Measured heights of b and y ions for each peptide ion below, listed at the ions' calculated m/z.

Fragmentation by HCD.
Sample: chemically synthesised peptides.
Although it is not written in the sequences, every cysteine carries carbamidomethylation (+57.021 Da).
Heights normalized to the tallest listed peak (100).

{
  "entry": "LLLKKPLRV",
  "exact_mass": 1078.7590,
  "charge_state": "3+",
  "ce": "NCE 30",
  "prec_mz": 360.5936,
  "masses": [853.598, 740.514, 612.419, 484.324, 483.845, 427.303, 387.271, 370.761, 306.713, 274.187, 242.666, 227.175],
  "heights": [1, 23, 61, 100, 30, 35, 7, 27, 6, 2, 9, 11],
  "assignment": ["y7", "y6", "y5", "y4", "y8^2+", "y7^2+", "y3", "y6^2+", "y5^2+", "y2", "y4^2+", "b2"]
}

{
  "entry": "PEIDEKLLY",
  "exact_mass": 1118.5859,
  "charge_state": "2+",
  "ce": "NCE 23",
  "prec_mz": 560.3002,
  "masses": [1022.540, 938.519, 893.498, 825.435, 780.414, 712.351, 665.387, 584.256, 536.344, 469.763, 455.214, 447.253, 413.221, 408.249, 356.679, 340.187, 295.165, 227.103, 182.081],
  "heights": [10, 15, 33, 18, 15, 6, 9, 8, 4, 100, 16, 1, 18, 3, 1, 19, 29, 87, 42],
  "assignment": ["y8", "b8", "y7", "b7", "y6", "b6", "y5", "b5", "y4", "b8^2+", "b4", "y7^2+", "b7^2+", "y3", "b6^2+", "b3", "y2", "b2", "y1"]
}

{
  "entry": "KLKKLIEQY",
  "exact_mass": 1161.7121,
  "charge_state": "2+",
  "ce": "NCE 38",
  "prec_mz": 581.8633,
  "masses": [1034.625, 981.646, 921.540, 853.587, 793.445, 724.544, 611.460, 498.376, 491.326, 439.182, 427.297, 370.281, 362.776, 310.140, 242.186, 182.081],
  "heights": [28, 12, 66, 75, 25, 59, 47, 22, 28, 6, 31, 69, 12, 28, 59, 100],
  "assignment": ["y8", "b8", "y7", "b7", "y6", "b6", "b5", "b4", "b8^2+", "y3", "b7^2+", "b3", "b6^2+", "y2", "b2", "y1"]
}

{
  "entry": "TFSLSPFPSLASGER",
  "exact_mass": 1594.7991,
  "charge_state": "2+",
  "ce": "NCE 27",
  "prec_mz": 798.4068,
  "masses": [1347.690, 1260.658, 1148.599, 1147.574, 1060.542, 963.489, 816.421, 674.349, 574.291, 536.271, 530.775, 519.252, 482.248, 448.215, 336.155, 249.123, 175.119],
  "heights": [8, 9, 5, 41, 100, 5, 25, 2, 8, 8, 9, 4, 4, 3, 12, 9, 4],
  "assignment": ["y13", "y12", "b11", "y11", "y10", "y9", "y8", "y13^2+", "y11^2+", "b5", "y10^2+", "y5", "y9^2+", "y4", "b3", "b2", "y1"]
}

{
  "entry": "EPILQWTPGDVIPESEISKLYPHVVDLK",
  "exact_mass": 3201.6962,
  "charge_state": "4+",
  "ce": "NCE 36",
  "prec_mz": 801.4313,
  "masses": [1298.747, 1236.626, 1211.715, 1137.557, 1083.620, 1019.537, 970.536, 927.504, 878.978, 868.456, 814.456, 807.472, 767.409, 710.420, 618.672, 581.329, 573.361, 474.292, 453.271, 375.224, 340.187, 260.197, 227.103, 147.113],
  "heights": [31, 11, 14, 25, 30, 7, 38, 61, 7, 50, 20, 100, 26, 18, 11, 30, 16, 41, 15, 27, 12, 84, 61, 34],
  "assignment": ["y11", "b11", "y10", "b10", "y9", "b27^3+", "y8", "y16^2+", "y15^2+", "b7", "y14^2+", "y7", "b6", "y6", "y16^3+", "b5", "y5", "y4", "b4", "y3", "b3", "y2", "b2", "y1"]
}

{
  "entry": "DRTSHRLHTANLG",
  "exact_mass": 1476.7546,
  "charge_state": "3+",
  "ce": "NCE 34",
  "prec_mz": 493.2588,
  "masses": [645.327, 588.305, 553.297, 552.786, 502.263, 433.733, 377.191, 189.123],
  "heights": [100, 23, 3, 5, 17, 2, 5, 7],
  "assignment": ["b11^2+", "b10^2+", "y10^2+", "b9^2+", "b8^2+", "b7^2+", "b6^2+", "y2"]
}

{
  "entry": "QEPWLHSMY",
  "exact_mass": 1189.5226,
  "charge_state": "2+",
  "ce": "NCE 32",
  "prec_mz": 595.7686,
  "masses": [933.429, 836.376, 650.297, 537.213, 467.218, 400.154, 313.122, 258.108, 182.081],
  "heights": [100, 24, 36, 76, 57, 5, 13, 52, 87],
  "assignment": ["y7", "y6", "y5", "y4", "y7^2+", "y3", "y2", "b2", "y1"]
}